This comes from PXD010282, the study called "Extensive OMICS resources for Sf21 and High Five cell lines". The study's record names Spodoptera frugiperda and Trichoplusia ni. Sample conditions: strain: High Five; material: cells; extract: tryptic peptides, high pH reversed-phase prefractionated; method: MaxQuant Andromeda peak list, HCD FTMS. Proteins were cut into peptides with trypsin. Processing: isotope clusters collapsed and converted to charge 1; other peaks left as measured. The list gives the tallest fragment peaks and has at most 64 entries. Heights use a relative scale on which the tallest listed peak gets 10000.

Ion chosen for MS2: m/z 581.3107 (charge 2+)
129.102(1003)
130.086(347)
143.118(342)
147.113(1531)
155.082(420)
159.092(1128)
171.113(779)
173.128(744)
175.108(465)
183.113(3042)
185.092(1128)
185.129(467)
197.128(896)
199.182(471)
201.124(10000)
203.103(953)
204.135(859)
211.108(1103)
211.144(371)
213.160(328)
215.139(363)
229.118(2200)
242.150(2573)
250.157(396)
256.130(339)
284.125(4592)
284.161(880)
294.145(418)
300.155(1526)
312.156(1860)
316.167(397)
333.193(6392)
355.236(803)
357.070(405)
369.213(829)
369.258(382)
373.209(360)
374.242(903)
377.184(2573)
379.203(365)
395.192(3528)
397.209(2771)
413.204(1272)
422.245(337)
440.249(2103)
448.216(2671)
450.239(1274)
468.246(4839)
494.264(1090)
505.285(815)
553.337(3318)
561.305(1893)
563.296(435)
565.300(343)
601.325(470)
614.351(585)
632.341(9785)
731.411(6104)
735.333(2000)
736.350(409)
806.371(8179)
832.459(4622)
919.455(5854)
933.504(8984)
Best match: EVTTVALDWK
Assignment confidence: 99%
Modifications: none; Formula: C53H84N12O17; Intensity explained: 53%; Cleavages seen: 8 of 9; Protein match: phosphatidylinositol-3,5-bisphosphate 3-phosphatase (LOC113500002, A0A7E5W8A9); Protein's organism: Trichoplusia ni; Order taken from the database: E1-V2
Fragment assignments:
147.113,y1
333.193,y2
448.216,y3
561.305,y4
632.341,y5
731.411,y6
832.459,y7
933.504,y8
229.118,b2
601.325,b6
129.102,y1-18
130.086,y1-17
316.167,y2-17
211.108,b2-18
312.156,b3-18
413.204,b4-18
201.124,a2
143.118,int(VA-28)
171.113,int(VA)
175.108,int(TT-28)
185.092,int(TT-18)
185.129,int(AL)
203.103,int(TT)
300.155,int(ALD)
373.209,int(TTVA)
159.092,immonium W